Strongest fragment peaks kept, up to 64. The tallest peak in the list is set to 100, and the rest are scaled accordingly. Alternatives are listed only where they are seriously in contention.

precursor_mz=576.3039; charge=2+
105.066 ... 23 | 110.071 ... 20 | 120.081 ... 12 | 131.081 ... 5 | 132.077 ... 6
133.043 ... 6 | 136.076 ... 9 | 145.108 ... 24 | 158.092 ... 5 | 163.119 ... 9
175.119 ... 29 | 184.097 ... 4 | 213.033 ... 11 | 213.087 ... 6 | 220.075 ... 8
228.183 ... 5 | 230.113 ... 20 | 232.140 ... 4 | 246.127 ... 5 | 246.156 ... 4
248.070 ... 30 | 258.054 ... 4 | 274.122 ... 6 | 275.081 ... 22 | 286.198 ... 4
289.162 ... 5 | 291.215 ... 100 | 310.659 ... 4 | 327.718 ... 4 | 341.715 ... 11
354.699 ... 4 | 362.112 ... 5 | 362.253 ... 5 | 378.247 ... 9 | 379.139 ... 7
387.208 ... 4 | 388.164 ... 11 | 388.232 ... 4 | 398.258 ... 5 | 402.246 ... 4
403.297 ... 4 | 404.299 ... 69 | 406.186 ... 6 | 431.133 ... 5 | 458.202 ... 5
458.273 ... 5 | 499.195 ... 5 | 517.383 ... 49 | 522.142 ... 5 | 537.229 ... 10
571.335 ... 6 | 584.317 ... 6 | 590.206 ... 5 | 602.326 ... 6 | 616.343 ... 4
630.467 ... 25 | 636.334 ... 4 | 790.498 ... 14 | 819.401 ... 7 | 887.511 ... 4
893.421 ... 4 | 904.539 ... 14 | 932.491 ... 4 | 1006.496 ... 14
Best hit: SC(cam)NC(cam)LLLK(itraq4) (confident)
Mods: carbamidomethylation on C2, carbamidomethylation on C4 and an iTRAQ 4-plex tag on K8 | Chemical formula: C45[13C]3H86N13[15N]O14S2 | Intensity explained: 54% | Backbone bonds with an ion: 6 of 7 | From protein: Alpha-enolase (Eno1, P17182) | Position in protein: 336-343 | Protein's organism: Mus musculus | Precursor neutral mass: 1150.593 Da
Identified fragments: 133.043 -> immonium C(cam); 145.108 -> whole tag; 220.075 -> a2; 246.127 -> int C(cam)L-CO; 248.070 -> b2; 274.122 -> int C(cam)L; 275.081 -> int C(cam)N; 291.215 -> y1; 362.112 -> b3; 387.208 -> int C(cam)LL; 388.164 -> int NC(cam)L; 404.299 -> y2; 517.383 -> y3; 522.142 -> b4; 630.467 -> y4; 790.498 -> y5; 887.511 -> y6-NH3; 904.539 -> y6

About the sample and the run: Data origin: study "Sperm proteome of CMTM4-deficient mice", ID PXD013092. The biological material was derived from Mus musculus. Recorded for this sample: material: sperm; itraq mix: Cmtm4 knockout and wild type. The peptides result from digestion with trypsin. These spectra were measured on Q Exactive.